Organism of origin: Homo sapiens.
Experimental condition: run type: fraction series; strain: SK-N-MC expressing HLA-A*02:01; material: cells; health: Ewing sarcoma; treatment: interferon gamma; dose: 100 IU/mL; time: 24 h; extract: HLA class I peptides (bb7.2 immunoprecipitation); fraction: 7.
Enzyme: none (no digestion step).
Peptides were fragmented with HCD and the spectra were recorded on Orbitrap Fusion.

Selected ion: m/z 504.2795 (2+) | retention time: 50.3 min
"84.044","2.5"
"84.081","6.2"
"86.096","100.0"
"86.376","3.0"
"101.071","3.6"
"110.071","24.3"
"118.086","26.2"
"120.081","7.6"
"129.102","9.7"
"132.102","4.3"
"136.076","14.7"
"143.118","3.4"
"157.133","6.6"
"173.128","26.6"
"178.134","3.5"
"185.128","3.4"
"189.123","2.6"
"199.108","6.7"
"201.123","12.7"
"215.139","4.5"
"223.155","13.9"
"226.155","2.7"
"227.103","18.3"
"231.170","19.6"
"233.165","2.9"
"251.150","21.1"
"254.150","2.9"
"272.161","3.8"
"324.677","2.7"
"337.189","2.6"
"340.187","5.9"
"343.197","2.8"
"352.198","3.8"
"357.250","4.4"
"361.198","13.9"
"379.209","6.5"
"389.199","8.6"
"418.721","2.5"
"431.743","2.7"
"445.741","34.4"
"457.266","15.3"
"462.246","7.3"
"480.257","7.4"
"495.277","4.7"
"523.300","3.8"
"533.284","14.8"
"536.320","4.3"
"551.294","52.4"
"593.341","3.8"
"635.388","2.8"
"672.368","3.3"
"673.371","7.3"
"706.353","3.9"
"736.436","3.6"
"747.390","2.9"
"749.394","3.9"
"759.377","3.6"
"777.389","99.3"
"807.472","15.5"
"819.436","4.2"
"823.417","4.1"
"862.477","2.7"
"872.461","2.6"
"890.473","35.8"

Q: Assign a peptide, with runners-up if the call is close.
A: HLQTAPELV [firm, 99%]

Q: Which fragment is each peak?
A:
y1+: 118.086
y2+: 231.170
y4+: 457.266
b2+: 251.150
b3+: 379.209
b4+: 480.257
b5+: 551.294
b6++: 324.677
b7+: 777.389
b7++: 389.199
b8+: 890.473
b8++: 445.741
b3-H2O+: 361.198
b4-H2O+: 462.246
b5-H2O+: 533.284
b7-H2O+: 759.377
b8-H2O+: 872.461
a2+: 223.155
a5+: 523.300
a7+: 749.394
a8+: 862.477
parent-H2O++: 495.277
PE-CO internal: 199.108
PE internal: 227.103
PEL internal: 340.187
LQT internal: 343.197
imm(E-H2O): 84.044
imm(L/I): 86.096
imm(Q): 101.071
imm(H): 110.071

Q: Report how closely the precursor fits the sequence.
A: We calculate m/z 504.2796, so the error is -0.3 ppm.

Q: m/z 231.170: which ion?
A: mz=231.170; ion=y2+; description=the last 2 residues (LV), charge 1+

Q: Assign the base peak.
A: That peak, m/z 86.096, is imm(L/I): the immonium ion of leucine or isoleucine.